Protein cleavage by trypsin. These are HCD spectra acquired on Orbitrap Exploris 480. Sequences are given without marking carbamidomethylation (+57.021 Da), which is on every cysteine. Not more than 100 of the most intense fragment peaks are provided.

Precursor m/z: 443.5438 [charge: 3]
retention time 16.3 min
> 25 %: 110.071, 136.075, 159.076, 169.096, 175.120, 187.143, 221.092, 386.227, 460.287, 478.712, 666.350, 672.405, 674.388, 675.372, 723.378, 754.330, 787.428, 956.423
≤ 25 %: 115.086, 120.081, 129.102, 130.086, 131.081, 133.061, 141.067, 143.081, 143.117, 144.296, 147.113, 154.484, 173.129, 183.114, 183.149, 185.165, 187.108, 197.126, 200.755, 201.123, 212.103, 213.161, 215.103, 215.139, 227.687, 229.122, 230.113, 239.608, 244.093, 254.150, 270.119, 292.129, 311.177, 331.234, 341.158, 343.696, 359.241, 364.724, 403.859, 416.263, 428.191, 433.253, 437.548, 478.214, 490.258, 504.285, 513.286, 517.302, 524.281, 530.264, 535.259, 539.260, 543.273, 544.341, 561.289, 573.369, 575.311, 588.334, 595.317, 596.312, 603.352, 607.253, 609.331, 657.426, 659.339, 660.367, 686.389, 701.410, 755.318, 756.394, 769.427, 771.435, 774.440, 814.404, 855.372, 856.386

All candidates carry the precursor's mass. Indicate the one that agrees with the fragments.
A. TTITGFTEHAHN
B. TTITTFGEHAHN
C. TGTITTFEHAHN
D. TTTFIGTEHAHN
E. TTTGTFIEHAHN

C

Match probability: 99%
Fragment assignments: H immonium 110.07, F immonium 120.08, a2 131.08, y1 133.06, b2-H2O 141.07, b2 159.08, y4²⁺ 239.61, y2 270.12, y3 341.16, y7²⁺ 428.19, prec-H2O³⁺ 437.55, y4 478.21, y8²⁺ 478.71, b10²⁺ 530.26, y9²⁺ 535.26, b6 575.31, y5 607.25, y6 754.33, y7 855.37, y8 956.42